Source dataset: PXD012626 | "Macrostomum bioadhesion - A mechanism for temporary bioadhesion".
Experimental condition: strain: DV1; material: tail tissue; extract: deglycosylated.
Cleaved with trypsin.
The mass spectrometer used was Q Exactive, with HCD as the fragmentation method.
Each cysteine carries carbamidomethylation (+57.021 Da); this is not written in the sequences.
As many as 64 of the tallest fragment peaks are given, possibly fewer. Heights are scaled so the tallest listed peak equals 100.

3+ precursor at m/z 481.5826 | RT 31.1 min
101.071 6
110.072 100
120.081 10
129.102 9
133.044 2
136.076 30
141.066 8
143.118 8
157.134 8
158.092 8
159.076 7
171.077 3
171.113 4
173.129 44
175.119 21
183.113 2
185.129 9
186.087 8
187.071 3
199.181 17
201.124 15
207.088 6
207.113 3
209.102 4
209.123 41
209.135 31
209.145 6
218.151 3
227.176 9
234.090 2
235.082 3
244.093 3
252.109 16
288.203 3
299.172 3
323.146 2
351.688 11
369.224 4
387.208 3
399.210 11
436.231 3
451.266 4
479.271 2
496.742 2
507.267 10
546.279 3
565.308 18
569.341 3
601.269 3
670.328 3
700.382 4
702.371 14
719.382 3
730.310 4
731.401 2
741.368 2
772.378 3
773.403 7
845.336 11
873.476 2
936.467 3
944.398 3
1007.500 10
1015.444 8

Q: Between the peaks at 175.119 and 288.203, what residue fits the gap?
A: The observed gap, 113.084, agrees with the residue mass of leucine or isoleucine (L/I), 113.084.

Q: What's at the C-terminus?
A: R, arginine.

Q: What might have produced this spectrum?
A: HNALAYAHNYLR
Assignment confidence: 99%

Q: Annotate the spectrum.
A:
110.072	imm(H)
136.076	imm(Y)
157.134	internal-AL-CO
158.092	y1-NH3
175.119	y1
185.129	internal-AL
186.087	internal-NA
209.102	internal-AH
235.082	b2-NH3
252.109	b2
288.203	y2
299.172	internal-NAL
323.146	b3
351.688	y5^2
387.208	y6^2
436.231	b4
451.266	y3
479.271	a5
496.742	b9^2
507.267	b5
565.308	y4
670.328	b6
702.371	y5
741.368	b7
773.403	y6
936.467	y7
1007.500	y8

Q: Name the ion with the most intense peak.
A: The annotation at m/z 110.072 is imm(H), which stands for the immonium ion of histidine.

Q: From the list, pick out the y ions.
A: y1, y2, y3, y4, y5, y6, y7 and y8.

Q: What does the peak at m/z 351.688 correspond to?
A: Assignment for m/z 351.688: y5^2, i.e. the last 5 residues (HNYLR), charge 2+.

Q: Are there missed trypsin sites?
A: None.